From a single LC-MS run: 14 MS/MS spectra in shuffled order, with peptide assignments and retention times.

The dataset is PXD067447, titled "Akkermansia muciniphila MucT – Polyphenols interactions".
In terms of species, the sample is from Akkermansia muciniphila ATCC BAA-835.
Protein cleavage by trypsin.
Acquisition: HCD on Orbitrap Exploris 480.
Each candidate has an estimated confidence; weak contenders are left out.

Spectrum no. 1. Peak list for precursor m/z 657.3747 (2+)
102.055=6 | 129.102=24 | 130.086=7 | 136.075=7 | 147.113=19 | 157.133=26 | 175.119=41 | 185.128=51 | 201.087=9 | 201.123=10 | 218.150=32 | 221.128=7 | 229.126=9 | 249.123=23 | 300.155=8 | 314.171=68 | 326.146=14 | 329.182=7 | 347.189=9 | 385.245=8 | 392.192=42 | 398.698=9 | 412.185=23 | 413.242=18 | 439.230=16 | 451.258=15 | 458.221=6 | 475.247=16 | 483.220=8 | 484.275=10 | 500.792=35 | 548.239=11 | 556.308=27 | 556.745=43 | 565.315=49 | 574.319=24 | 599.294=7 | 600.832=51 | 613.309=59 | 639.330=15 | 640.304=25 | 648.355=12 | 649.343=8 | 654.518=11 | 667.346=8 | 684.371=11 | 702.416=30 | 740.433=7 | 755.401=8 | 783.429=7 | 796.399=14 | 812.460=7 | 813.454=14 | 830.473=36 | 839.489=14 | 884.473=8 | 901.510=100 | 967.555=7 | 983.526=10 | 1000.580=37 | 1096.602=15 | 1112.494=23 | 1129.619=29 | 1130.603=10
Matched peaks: 102.055 is imm E | 129.102 is y1-18 | 130.086 is y1-17 | 147.113 is y1 | 157.133 is a2 | 185.128 is b2 | 201.087 is int AE | 201.123 is y2-17 | 218.150 is y2 | 300.155 is int AEV | 314.171 is b3 | 329.182 is y3-18 | 347.189 is y3 | 385.245 is a4 | 413.242 is b4 | 451.258 is y8^2+ | 458.221 is y4-17 | 475.247 is y4 | 484.275 is b5 | 500.792 is y9^2+ | 556.308 is y5-18 | 565.315 is y10^2+ | 574.319 is y5 | 600.832 is y11^2+ | 702.416 is y6 | 740.433 is b7 | 812.460 is y7-18 | 813.454 is y7-17 | 830.473 is y7 | 839.489 is b8 | 884.473 is y8-17 | 901.510 is y8 | 967.555 is b9 | 1000.580 is y9 | 1096.602 is b10 | 1129.619 is y10
Assignment: LAEVAQKVQEAK, 0.99
Retention time: 11.9 min

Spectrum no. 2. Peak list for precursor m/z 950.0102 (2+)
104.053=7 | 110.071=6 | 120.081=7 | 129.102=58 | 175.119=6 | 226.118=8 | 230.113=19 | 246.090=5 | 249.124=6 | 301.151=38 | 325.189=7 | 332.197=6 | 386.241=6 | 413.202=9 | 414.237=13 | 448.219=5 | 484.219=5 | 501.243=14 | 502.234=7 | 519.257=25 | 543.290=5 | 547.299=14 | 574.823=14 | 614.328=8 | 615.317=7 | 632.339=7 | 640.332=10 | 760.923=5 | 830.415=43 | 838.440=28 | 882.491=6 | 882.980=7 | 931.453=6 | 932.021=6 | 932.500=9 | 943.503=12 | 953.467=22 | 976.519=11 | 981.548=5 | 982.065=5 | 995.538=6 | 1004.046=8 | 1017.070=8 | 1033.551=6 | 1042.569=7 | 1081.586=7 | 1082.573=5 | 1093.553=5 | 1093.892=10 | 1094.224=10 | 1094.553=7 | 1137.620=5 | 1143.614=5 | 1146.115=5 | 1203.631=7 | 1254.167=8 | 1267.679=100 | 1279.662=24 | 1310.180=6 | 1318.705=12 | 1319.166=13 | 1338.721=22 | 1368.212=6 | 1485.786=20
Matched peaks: 120.081 is imm F | 175.119 is y1 | 226.118 is int PQ | 230.113 is b2 | 301.151 is b3 | 325.189 is int PQV | 332.197 is int AIF | 386.241 is a4 | 414.237 is b4 | 543.290 is b5-18 | 547.299 is y4 | 614.328 is b6-18 | 615.317 is b6-17 | 632.339 is b6 | 830.415 is y7 | 943.503 is y8 | 1042.569 is y9 | 1267.679 is y11 | 1338.721 is y12 | 1485.786 is y13
Assignment: TQAIFAPQVIPADQFPR, 0.99
Retention time: 35.9 min

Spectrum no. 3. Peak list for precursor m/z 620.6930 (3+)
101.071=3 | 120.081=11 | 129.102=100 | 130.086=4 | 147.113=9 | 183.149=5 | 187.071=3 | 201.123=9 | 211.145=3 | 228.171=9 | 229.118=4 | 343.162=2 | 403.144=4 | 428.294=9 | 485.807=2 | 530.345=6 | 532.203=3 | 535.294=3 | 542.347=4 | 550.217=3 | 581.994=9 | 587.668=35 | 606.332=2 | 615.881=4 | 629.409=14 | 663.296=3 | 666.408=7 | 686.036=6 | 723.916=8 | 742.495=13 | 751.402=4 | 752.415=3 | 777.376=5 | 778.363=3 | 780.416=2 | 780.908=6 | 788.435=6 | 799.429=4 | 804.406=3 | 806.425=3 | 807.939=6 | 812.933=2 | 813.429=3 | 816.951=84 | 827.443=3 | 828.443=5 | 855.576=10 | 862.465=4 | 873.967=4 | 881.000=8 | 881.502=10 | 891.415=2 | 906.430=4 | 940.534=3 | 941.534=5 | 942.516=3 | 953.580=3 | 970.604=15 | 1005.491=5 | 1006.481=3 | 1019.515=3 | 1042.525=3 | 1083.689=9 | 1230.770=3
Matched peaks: 101.071 is imm Q | 120.081 is imm F | 129.102 is y1-18 | 130.086 is y1-17 | 147.113 is y1 | 187.071 is int GE | 201.123 is int LD-28 | 211.145 is b2-17 | 228.171 is b2 | 229.118 is int LD | 403.144 is int GEDT | 428.294 is y7^2+ | 485.807 is y8^2+ | 530.345 is y4 | 542.347 is y9^2+ | 587.668 is y15^3+ | 615.881 is y10^2+ | 629.409 is y5 | 666.408 is y11^2+ | 723.916 is y12^2+ | 742.495 is y6 | 777.376 is b7 | 788.435 is y13^2+ | 799.429 is b14-17^2+ | 807.939 is b14^2+ | 816.951 is y14^2+ | 855.576 is y7 | 881.000 is y15^2+ | 881.502 is y15^2+ isotope | 953.580 is y8-17 | 970.604 is y8 | 1005.491 is b9 | 1083.689 is y9 | 1230.770 is y10
Assignment: VKGEDTFLDLIVRQVK, 0.99
Apparently also in the isolation window: IPLRESMLLQAAGSIMK (3+, m/z 620.02): 535.294 is y5 | 606.332 is y6 | 827.443 is b7 | 940.534 is b8
Retention time: 39.7 min

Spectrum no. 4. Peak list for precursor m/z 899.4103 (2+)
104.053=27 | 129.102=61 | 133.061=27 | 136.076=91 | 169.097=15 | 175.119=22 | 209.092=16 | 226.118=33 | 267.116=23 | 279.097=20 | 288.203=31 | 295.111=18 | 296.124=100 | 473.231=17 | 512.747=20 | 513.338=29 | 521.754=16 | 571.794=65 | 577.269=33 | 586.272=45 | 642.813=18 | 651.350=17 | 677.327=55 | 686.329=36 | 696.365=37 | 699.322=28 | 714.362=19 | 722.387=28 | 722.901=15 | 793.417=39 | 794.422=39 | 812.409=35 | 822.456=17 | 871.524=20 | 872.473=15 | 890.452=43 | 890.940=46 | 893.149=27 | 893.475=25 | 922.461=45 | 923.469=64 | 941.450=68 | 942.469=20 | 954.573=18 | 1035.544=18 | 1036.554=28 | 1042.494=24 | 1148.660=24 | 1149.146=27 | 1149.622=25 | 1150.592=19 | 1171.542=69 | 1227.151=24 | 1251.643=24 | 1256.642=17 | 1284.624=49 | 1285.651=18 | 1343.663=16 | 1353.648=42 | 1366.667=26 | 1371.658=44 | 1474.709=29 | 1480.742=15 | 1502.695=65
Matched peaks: 104.053 is imm M | 133.061 is y1 | 136.076 is imm Y | 267.116 is int MY-28 | 279.097 is y2-17 | 295.111 is int MY | 296.124 is y2 | 473.231 is b4 | 512.747 is b9-18^2+ | 521.754 is b9^2+ | 577.269 is b10-18^2+ | 586.272 is b10^2+ | 642.813 is b11^2+ | 677.327 is b12-18^2+ | 686.329 is b12^2+ | 699.322 is b6 | 812.409 is b7 | 941.450 is b8 | 1042.494 is b9 | 1171.542 is b10 | 1284.624 is b11 | 1343.663 is a12 | 1353.648 is b12-18 | 1371.658 is b12 | 1474.709 is a13 | 1502.695 is b13
Assignment: VNRCPELETELSMYN, 0.99
Apparently also in the isolation window: NKGTKDLDKTILDTNLEAAYEIAR (3+, m/z 898.15): 175.119 is y1 | 651.350 is y5 | 722.387 is y6 | 793.417 is y7 | 922.461 is y8 | 1035.544 is y9
Retention time: 32.3 min

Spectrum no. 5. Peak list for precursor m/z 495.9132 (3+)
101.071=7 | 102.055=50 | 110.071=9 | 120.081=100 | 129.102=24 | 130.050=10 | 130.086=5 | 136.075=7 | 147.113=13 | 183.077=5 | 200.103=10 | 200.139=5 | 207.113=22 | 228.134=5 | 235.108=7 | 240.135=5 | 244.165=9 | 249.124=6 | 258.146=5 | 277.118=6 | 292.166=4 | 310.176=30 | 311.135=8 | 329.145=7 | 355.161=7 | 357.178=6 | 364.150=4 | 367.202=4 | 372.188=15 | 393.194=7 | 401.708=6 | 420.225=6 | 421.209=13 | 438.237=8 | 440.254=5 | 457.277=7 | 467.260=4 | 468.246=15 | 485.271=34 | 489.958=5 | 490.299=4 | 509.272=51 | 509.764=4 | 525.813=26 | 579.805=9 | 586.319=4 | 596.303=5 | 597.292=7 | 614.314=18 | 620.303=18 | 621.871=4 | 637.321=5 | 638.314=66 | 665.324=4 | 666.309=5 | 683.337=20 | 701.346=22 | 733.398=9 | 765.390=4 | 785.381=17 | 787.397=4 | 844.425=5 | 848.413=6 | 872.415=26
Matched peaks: 101.071 is imm Q | 102.055 is imm E | 120.081 is imm F | 129.102 is y1-18 | 130.086 is y1-17 | 136.075 is imm Y | 147.113 is y1 | 200.103 is int AQ | 200.139 is int NL-28 | 207.113 is int SF-28 | 228.134 is int NL | 235.108 is int SF | 240.135 is b2-18 | 249.124 is int FE-28 | 258.146 is b2 | 277.118 is int FE | 292.166 is y2-18 | 310.176 is y2 | 311.135 is int EAQ-18 | 329.145 is int EAQ | 355.161 is b3-17 | 357.178 is int ENL | 364.150 is int ESF | 372.188 is b3 | 393.194 is y6^2+ | 420.225 is y3-18 | 421.209 is y3-17 | 438.237 is y3 | 457.277 is a4 | 467.260 is b4-18 | 468.246 is b4-17 | 485.271 is b4 | 509.272 is y4 | 586.319 is a5 | 596.303 is b5-18 | 597.292 is b5-17 | 614.314 is b5 | 620.303 is y5-18 | 638.314 is y5 | 683.337 is b6-18 | 701.346 is b6 | 785.381 is y6 | 848.413 is b7 | 872.415 is y7
Assignment: KENLESFEAQYK, 0.99
Retention time: 22.1 min

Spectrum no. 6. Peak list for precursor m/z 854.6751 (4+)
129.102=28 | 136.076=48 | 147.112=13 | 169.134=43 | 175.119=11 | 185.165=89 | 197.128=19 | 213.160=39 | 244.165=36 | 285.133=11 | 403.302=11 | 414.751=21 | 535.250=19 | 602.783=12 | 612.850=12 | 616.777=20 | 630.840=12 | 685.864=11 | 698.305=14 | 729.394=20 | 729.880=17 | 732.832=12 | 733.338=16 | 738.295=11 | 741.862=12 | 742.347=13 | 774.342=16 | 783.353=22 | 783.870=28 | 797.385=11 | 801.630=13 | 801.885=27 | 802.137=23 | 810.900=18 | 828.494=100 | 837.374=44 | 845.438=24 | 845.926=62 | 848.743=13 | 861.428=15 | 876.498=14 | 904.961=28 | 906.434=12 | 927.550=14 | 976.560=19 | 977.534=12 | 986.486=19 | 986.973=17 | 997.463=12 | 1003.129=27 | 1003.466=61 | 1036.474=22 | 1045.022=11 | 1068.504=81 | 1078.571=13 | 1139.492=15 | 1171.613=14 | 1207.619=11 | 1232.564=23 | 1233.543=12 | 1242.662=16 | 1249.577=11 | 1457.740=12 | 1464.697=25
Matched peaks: 129.102 is y1-18 | 136.076 is imm Y | 147.112 is y1 | 169.134 is int VP-28 | 185.165 is a2 | 197.128 is int VP | 213.160 is b2 | 403.302 is y3 | 414.751 is y7^2+ | 685.864 is y13^2+ | 729.394 is y14^2+ | 801.630 is y29^4+ | 801.885 is y29^4+ isotope | 802.137 is y29^4+ 2nd isotope | 810.900 is y15^2+ | 828.494 is y7 | 861.428 is y16^2+ | 904.961 is y17^2+ | 927.550 is y8 | 986.486 is y18^2+ | 1003.129 is y27^3+ | 1003.466 is y27^3+ isotope | 1068.504 is y29^3+ | 1171.613 is y10 | 1242.662 is y11 | 1249.577 is y22^2+ | 1457.740 is y14
Assignment: IVPVSGVEHAEYYYSTYSGAADEVPVNDKKK, 0.99
Retention time: 29.0 min

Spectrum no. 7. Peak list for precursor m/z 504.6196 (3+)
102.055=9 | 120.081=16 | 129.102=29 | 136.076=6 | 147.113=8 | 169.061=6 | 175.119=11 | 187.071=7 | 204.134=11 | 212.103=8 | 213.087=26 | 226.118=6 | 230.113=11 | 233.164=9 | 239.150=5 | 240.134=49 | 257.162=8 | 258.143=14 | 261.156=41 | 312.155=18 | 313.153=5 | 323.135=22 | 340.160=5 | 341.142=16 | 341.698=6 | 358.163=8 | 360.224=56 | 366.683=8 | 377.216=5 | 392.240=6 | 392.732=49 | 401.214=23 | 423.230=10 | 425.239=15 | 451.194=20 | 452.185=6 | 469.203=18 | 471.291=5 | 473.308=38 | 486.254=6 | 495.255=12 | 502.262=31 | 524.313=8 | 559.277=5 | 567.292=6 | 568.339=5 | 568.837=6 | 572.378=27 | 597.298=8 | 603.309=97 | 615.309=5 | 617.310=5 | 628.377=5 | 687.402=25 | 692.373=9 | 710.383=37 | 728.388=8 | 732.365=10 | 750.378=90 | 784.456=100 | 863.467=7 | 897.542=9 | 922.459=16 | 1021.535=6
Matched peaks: 102.055 is a1 | 129.102 is y1-18 | 147.113 is y1 | 169.061 is b2-18 | 187.071 is b2 | 204.134 is y2 | 213.087 is int PD | 230.113 is a3 | 257.162 is int QK | 261.156 is y3 | 312.155 is int PDV | 341.142 is b4-18 | 360.224 is y4 | 392.732 is y8^2+ | 425.239 is int IPDV | 469.203 is b5-18 | 471.291 is int TQKI | 473.308 is y5 | 568.837 is y11-17^2+ | 572.378 is y6 | 597.298 is b6-18 | 615.309 is b6 | 687.402 is y7 | 710.383 is b7-18 | 728.388 is b7 | 784.456 is y8 | 897.542 is y9 | 922.459 is b9-18 | 1021.535 is b10-18
Assignment: EGATQKIPDVIVGGK, 0.99
Retention time: 22.2 min

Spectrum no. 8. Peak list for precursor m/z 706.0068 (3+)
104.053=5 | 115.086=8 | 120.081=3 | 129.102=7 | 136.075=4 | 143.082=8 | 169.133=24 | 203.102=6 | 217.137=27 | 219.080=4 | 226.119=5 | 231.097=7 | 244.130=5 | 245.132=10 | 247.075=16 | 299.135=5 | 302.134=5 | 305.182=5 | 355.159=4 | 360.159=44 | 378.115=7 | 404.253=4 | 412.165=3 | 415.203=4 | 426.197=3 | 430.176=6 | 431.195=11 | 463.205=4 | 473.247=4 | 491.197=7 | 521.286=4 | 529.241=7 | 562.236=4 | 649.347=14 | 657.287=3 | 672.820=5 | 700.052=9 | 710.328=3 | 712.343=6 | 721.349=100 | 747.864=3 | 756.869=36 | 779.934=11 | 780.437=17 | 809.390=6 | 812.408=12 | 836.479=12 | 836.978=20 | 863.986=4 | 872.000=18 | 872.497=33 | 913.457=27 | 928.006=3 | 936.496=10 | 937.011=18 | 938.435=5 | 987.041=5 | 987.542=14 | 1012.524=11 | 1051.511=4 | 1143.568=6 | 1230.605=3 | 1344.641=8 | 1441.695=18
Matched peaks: 104.053 is imm M | 129.102 is y1-18 | 136.075 is imm Y | 217.137 is a2 | 219.080 is int SM | 226.119 is int APG | 245.132 is b2 | 247.075 is int MD | 299.135 is int PGGS | 360.159 is b3 | 378.115 is int MDM | 430.176 is int PGGSM | 431.195 is int DMLA | 463.205 is a4 | 491.197 is b4 | 521.286 is y4 | 529.241 is int PGGSMV | 649.347 is y6 | 672.820 is y13^2+ | 712.343 is y14-18^2+ | 721.349 is y14^2+ | 747.864 is y15-18^2+ | 756.869 is y15^2+ | 812.408 is y7 | 913.457 is y8 | 1012.524 is y9 | 1143.568 is y10 | 1230.605 is y11 | 1344.641 is y13 | 1441.695 is y14
Assignment: LMDMLAPGGSMVTYGAMSRK, 0.99
Retention time: 32.8 min

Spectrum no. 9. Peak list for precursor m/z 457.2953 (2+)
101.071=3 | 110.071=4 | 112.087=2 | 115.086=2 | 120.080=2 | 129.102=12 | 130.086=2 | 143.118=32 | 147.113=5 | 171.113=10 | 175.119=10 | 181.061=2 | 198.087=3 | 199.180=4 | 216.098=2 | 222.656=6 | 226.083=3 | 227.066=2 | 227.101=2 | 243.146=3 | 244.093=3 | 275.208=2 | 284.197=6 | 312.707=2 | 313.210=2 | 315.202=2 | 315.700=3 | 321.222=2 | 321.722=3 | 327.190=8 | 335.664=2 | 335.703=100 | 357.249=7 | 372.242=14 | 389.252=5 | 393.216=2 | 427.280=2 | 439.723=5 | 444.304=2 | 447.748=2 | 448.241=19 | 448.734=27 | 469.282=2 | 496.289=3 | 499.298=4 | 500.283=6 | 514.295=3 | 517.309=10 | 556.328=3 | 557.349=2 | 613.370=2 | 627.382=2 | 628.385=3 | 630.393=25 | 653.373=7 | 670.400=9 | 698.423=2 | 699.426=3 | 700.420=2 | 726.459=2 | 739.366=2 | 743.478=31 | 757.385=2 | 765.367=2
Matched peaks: 101.071 is imm Q | 129.102 is y1-18 | 130.086 is y1-17 | 143.118 is a2 | 147.113 is y1 | 171.113 is b2 | 275.208 is y2 | 284.197 is b3 | 315.700 is y5^2+ | 372.242 is y6^2+ | 389.252 is y3 | 499.298 is y4-18 | 500.283 is y4-17 | 517.309 is y4 | 613.370 is y5-17 | 630.393 is y5 | 743.478 is y6
Assignment: GILLQNKK, 0.99
Retention time: 11.0 min

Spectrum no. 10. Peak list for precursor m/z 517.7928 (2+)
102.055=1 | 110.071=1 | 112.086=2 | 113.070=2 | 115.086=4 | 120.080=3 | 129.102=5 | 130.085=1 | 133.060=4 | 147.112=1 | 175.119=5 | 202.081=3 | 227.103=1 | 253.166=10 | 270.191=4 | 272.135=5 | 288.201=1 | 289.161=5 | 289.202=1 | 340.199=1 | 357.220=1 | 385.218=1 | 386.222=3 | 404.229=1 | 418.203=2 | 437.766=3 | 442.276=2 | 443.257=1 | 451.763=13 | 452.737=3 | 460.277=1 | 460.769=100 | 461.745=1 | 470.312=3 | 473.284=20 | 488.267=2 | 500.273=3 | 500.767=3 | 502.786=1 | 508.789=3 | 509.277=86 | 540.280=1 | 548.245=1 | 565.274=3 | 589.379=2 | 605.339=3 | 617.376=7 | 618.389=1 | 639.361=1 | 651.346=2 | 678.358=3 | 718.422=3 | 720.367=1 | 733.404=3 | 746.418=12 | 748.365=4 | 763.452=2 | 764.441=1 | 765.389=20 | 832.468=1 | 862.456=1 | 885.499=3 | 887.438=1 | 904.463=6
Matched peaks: 102.055 is imm E | 112.086 is imm R-17 | 120.080 is imm F | 133.060 is y1 | 253.166 is b2-17 | 270.191 is b2 | 272.135 is y2-17 | 289.161 is y2 | 340.199 is b3-17 | 357.220 is b3 | 418.203 is y3 | 451.763 is b7^2+ | 452.737 is y7-17^2+ | 470.312 is b4 | 508.789 is parent-18^2+ | 509.277 is parent-17^2+ | 548.245 is y4-17 | 565.274 is y4 | 589.379 is a5 | 617.376 is b5 | 678.358 is y5 | 718.422 is a6 | 746.418 is b6 | 748.365 is y6-17 | 765.389 is y6 | 885.499 is b7-17 | 904.463 is y7-17
Assignment: IRSLFERN, 0.99
Retention time: 18.6 min

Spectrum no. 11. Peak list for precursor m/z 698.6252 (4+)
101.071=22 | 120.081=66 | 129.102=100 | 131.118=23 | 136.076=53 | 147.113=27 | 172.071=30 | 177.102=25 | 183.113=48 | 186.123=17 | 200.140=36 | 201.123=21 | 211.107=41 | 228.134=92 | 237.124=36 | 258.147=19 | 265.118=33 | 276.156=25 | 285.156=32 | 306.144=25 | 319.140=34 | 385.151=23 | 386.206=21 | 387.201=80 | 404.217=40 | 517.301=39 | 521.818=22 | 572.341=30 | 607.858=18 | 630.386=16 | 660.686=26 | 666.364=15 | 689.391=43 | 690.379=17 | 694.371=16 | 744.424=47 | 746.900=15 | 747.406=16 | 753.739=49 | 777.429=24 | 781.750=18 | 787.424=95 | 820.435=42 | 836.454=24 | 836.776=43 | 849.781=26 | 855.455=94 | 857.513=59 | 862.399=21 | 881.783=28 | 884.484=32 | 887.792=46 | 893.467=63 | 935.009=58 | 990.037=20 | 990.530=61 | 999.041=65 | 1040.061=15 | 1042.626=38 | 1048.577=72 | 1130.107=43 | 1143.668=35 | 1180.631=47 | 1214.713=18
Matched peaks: 101.071 is imm Q | 120.081 is imm F | 129.102 is y1-18 | 136.076 is imm Y | 147.113 is y1 | 172.071 is int NG | 186.123 is int GK | 200.140 is a2 | 211.107 is b2-17 | 228.134 is b2 | 237.124 is int TY-28 | 258.147 is y2-18 | 265.118 is int TY | 276.156 is y2 | 285.156 is b3 | 306.144 is int GFT | 319.140 is int NGF | 386.206 is y3-18 | 404.217 is y3 | 517.301 is y4 | 521.818 is y9^2+ | 572.341 is y10^2+ | 607.858 is y11^2+ | 630.386 is y5 | 666.364 is y17^3+ | 689.391 is y12^2+ | 694.371 is parent-17^4+ | 744.424 is y6 | 746.900 is y13^2+ | 747.406 is y13^2+ isotope | 753.739 is y19^3+ | 787.424 is y20^3+ | 820.435 is y14^2+ | 836.454 is y21^3+ | 855.455 is y22^3+ | 857.513 is y7 | 884.484 is y15^2+ | 893.467 is y23^3+ | 935.009 is y16^2+ | 990.037 is y17-18^2+ | 990.530 is y17-17^2+ | 999.041 is y17^2+ | 1040.061 is y18-17^2+ | 1042.626 is y9 | 1048.577 is y18^2+ | 1130.107 is y19^2+ | 1143.668 is y10 | 1180.631 is y20^2+ | 1214.713 is y11
Assignment: INGFTYVQTKFDYATGKLNIIQEK, 0.99
Retention time: 35.9 min

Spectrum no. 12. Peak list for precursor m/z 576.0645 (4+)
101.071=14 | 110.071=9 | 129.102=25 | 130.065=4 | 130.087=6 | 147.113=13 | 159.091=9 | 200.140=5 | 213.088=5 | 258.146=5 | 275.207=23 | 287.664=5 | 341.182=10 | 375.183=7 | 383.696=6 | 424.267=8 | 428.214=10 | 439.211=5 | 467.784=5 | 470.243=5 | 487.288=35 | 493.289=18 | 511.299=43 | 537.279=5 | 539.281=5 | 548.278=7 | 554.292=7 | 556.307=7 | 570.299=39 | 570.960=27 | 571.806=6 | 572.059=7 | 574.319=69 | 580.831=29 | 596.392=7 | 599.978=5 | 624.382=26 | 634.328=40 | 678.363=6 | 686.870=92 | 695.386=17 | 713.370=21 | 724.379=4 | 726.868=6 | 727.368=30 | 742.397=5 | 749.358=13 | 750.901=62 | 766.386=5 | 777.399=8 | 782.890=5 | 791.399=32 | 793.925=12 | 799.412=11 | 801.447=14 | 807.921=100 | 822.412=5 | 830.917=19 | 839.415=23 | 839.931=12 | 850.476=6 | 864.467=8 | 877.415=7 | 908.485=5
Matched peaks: 101.071 is imm Q | 129.102 is y1-18 | 130.087 is y1-17 | 147.113 is y1 | 213.088 is int PD | 258.146 is int AVS | 275.207 is y2 | 287.664 is y5^2+ | 341.182 is int PDK | 424.267 is b4 | 428.214 is int SPDK | 467.784 is b9^2+ | 487.288 is y4 | 493.289 is b5-18 | 511.299 is b5 | 537.279 is int PGRPE | 556.307 is y5-18 | 571.806 is parent-17^4+ | 572.059 is parent-17^4+ isotope | 574.319 is y5 | 580.831 is b11^2+ | 596.392 is a6 | 624.382 is b6 | 634.328 is int PGRPEP | 678.363 is b13-17^2+ | 686.870 is b13^2+ | 750.901 is b14^2+ | 799.412 is b15-17^2+ | 801.447 is y7 | 807.921 is b15^2+ | 830.917 is y15-17^2+ | 864.467 is b16^2+
Assignment: RPAVSLPGRPEPDQNISPDKK, 0.99
Retention time: 15.7 min

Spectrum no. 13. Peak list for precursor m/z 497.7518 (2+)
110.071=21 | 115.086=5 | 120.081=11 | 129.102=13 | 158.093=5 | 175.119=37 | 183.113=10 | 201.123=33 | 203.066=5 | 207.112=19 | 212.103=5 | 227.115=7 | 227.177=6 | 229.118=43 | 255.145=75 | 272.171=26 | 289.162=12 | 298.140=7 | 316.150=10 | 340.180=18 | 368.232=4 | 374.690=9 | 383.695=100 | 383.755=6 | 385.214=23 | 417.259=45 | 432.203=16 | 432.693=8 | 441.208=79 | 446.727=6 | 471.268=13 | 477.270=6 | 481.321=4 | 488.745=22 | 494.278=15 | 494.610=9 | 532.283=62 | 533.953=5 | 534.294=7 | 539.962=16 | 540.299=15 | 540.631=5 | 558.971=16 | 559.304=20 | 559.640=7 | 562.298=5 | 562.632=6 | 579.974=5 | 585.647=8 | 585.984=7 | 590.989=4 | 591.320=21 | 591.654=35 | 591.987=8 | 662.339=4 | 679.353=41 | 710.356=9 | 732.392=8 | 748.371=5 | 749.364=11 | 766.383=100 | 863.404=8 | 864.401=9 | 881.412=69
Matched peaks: 120.081 is imm F | 158.093 is y1-17 | 175.119 is y1 | 201.123 is a2 | 203.066 is int DS | 229.118 is b2 | 289.162 is y2 | 298.140 is b3-18 | 316.150 is b3 | 340.180 is y5^2+ | 374.690 is y6-18^2+ | 383.695 is y6^2+ | 417.259 is y3 | 432.203 is y7-18^2+ | 432.693 is y7-17^2+ | 441.208 is y7^2+ | 488.745 is parent-18^2+ | 532.283 is y4 | 679.353 is y5 | 748.371 is y6-18 | 749.364 is y6-17 | 766.383 is y6 | 863.404 is y7-18 | 881.412 is y7
Assignment: LDSFDKNR, 0.99
Retention time: 9.4 min

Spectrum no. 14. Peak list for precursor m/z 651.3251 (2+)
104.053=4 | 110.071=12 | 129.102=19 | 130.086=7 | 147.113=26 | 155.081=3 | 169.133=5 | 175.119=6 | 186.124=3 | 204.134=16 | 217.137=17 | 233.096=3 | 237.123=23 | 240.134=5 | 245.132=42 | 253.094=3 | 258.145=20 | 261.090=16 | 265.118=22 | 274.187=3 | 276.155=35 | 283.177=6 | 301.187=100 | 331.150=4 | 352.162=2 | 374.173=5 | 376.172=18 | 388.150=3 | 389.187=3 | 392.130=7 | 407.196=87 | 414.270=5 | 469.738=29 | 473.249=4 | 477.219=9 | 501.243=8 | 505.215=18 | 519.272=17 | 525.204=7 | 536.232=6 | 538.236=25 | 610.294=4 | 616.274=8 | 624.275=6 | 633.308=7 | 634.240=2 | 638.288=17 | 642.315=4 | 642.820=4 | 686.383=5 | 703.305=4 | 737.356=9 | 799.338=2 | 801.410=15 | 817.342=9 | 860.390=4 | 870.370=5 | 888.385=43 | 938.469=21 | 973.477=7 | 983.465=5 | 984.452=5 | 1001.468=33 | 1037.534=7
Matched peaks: 110.071 is imm H | 129.102 is y1-18 | 130.086 is y1-17 | 147.113 is y1 | 155.081 is int PG | 186.124 is y2-18 | 204.134 is y2 | 237.123 is a2 | 253.094 is int HD | 265.118 is b2 | 283.177 is y3-18 | 301.187 is y3 | 352.162 is int VHD | 414.270 is y4 | 469.738 is y9^2+ | 473.249 is a4 | 501.243 is b4 | 519.272 is y10^2+ | 616.274 is b5 | 642.820 is parent-17^2+ | 686.383 is y7 | 703.305 is b6 | 799.338 is b7-18 | 801.410 is y8 | 817.342 is b7 | 860.390 is a8 | 870.370 is b8-18 | 888.385 is b8 | 938.469 is y9 | 973.477 is a9 | 983.465 is b9-18 | 1001.468 is b9 | 1037.534 is y10
Assignment: TYVHDSNALPGK, 0.90
Retention time: 11.3 min